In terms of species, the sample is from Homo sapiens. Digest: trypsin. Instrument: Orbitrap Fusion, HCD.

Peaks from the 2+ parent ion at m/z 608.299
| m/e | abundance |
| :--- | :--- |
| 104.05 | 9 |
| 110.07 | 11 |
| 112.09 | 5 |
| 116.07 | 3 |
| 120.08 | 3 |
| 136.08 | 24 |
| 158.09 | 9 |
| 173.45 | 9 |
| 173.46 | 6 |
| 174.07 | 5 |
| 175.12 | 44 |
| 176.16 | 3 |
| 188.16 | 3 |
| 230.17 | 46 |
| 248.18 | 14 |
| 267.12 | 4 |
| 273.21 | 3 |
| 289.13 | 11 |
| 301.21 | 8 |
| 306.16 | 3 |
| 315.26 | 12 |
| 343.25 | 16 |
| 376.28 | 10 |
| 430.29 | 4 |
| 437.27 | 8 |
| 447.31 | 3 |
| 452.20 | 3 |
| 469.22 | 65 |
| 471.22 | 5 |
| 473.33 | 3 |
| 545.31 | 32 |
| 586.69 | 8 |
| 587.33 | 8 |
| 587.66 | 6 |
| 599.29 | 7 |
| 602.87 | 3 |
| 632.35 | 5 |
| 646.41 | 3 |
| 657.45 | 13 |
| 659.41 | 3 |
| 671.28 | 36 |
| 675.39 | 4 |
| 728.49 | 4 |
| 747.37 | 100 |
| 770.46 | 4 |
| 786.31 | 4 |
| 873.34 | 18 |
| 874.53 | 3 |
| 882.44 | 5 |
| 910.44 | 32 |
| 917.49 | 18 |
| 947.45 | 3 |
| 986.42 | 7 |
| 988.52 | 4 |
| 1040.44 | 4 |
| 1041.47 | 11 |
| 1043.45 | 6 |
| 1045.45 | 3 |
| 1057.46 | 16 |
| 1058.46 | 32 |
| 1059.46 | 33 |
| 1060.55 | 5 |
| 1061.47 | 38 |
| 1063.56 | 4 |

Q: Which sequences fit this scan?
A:
1) (+229.16)-LSDSDYMR	0.99

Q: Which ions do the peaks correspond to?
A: 104.05 [imm. M], 112.09 [imm. R-17], 136.08 [imm. Y], 158.09 [y1-17], 175.12 [y1], 230.17 [whole tag], 289.13 [y2-17], 306.16 [y2], 315.26 [a1], 343.25 [b1], 430.29 [b2], 452.20 [y3-17], 469.22 [y3], 545.31 [b3], 599.29 [precursor-18(2+)], 632.35 [b4], 671.28 [y5], 747.37 [b5], 786.31 [y6], 873.34 [y7], 882.44 [a6], 910.44 [b6], 1041.47 [b7]

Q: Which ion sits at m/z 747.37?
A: Peak m/z 747.37 -> b5: the first 5 residues (LSDSD), charge 1+.

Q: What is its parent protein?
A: Isoform 3 of Dynein axonemal heavy chain 12 (DNAH12, Q6ZR08-3), residues 81 to 88.

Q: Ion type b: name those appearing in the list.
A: b1, b2, b3, b4, b5, b6 and b7.